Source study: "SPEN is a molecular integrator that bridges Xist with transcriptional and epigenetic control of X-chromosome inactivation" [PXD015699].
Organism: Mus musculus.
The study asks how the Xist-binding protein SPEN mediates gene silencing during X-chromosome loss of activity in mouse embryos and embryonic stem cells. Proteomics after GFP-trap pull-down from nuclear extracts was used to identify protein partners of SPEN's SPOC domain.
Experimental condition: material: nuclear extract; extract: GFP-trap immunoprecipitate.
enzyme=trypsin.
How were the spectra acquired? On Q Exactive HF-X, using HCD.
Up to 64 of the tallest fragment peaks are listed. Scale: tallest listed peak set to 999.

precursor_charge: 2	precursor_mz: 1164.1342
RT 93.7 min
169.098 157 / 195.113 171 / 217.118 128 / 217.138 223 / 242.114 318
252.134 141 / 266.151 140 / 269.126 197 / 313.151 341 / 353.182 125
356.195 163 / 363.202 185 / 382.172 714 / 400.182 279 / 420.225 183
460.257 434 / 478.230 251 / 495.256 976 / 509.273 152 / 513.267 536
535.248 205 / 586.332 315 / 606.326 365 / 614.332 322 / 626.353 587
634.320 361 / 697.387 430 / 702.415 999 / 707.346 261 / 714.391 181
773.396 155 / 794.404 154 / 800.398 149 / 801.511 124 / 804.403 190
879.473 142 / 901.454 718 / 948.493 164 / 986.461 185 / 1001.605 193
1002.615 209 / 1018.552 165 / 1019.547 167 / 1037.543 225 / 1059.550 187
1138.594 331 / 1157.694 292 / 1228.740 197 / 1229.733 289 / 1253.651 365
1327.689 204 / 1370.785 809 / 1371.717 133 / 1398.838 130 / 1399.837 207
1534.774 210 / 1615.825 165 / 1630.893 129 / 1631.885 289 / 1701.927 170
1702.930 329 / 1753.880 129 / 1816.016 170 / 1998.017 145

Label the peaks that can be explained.
mz,ion
242.114,b2
313.151,b3
382.172,b4-H2O
400.182,b4
495.256,b5-H2O
513.267,b5
626.353,b6
697.387,b7
702.415,y7
800.398,b8
986.461,b10
1001.605,y10
1002.615,y10 iso1
1157.694,y12
1228.740,y13
1229.733,y13 iso1
1398.838,y15
1399.837,y15 iso1
1630.893,y17
1701.927,y18
1702.930,y18 iso1

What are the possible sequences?
1. [+42.0106]-AQASLLACEGLAGVSLVPTAASKK (prob. 99%)

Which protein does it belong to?
Zinc finger protein 740 (Zfp740, D3Z4A3), residues 2 to 25.